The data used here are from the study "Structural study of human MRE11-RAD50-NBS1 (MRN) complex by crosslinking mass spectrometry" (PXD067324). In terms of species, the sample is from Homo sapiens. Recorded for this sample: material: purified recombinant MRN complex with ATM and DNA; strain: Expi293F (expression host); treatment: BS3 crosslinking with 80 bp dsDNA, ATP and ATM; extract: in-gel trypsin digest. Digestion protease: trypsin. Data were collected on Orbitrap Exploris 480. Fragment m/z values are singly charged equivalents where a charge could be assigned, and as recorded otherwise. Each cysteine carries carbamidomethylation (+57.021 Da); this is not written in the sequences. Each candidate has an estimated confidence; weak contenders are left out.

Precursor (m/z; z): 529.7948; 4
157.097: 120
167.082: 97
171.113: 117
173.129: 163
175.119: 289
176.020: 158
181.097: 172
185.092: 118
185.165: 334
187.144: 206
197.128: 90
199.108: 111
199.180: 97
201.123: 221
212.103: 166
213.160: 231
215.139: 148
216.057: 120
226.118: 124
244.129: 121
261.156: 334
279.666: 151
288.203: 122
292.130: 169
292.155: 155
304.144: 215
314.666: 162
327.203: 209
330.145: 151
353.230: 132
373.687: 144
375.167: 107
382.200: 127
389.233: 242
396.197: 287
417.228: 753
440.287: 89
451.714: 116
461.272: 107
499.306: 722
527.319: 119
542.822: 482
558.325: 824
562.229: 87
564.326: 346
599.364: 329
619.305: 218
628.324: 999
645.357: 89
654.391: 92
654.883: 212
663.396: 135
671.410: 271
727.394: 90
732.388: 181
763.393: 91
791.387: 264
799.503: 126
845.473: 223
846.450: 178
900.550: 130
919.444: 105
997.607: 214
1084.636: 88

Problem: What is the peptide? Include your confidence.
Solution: M(ox)RIPNYQLSPTKLPSINK (near certain)

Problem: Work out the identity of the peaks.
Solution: int SP-CO (157.097) | int SP-H2O (167.082) | int PT-CO (171.113) | int LS-CO (173.129) | int PT-H2O (181.097) | int SP (185.092) | int PT (199.108) | int LS (201.123) | int PN (212.103) | y2-NH3 (244.129) | y2 (261.156) | y5++ (279.666) | int YQ (292.130) | b2 (304.144) | b5++ (314.666) | y6-H2O++ (327.203) | b3-CH4SO (353.230) | int PNY (375.167) | a3 (389.233) | b6++ (396.197) | b3 (417.228) | int PTKL (440.287) | b7-NH3++ (451.714) | y4 (461.272) | y9++ (499.306) | y10++ (542.822) | y5 (558.325) | b5-CH4SO (564.326) | y11++ (599.364) | b5 (628.324) | y12-NH3++ (654.883) | y12++ (663.396) | y6 (671.410) | b6-CH4SO (727.394) | a6 (763.393) | b6 (791.387) | y7 (799.503) | y8 (900.550) | b7 (919.444) | y9 (997.607) | y10 (1084.636)

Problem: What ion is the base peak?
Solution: The ion b5 accounts for m/z 628.324: the first 5 residues (MRIPN), charge 1+.

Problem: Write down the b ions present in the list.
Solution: b2, b3, b5, b6 and b7.

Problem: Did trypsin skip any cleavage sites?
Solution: 2 skipped, after R2 and K12.

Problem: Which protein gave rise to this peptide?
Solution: Nibrin (NBN, O60934), residues 424 to 441.